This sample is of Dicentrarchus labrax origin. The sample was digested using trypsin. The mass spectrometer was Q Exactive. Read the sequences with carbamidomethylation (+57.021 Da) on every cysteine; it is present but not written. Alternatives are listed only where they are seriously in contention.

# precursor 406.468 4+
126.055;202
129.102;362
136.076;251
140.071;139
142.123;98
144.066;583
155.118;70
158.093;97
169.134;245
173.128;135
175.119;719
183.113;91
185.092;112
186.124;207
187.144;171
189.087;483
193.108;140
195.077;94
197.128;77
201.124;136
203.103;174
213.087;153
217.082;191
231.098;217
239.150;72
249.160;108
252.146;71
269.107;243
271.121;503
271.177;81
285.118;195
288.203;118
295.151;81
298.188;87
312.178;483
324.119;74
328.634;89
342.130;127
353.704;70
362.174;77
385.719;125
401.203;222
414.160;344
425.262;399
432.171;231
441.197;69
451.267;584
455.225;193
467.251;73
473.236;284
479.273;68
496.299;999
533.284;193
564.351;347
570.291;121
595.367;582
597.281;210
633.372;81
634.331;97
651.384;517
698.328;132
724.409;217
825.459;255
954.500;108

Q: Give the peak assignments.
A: y4 (496.299), y1 (175.119), y5 (595.367), y2 (312.178), a2 (189.087), y3 (425.262), b5 (473.236), y7 (825.459), internal TEVA (401.203), y6 (724.409), b5-18 (455.225), b2 (217.082), b6 (570.291), y8 (954.500), y1-17 (158.093), y5(2+) (298.188), y2-17 (295.151), y6-18(2+) (353.704), y4-17 (479.273)

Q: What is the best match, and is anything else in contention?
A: DTGKAPVETEVAIHR
Match confidence: firm, 99%

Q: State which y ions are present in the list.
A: y1, y2, y3, y4, y5, y6, y7 and y8.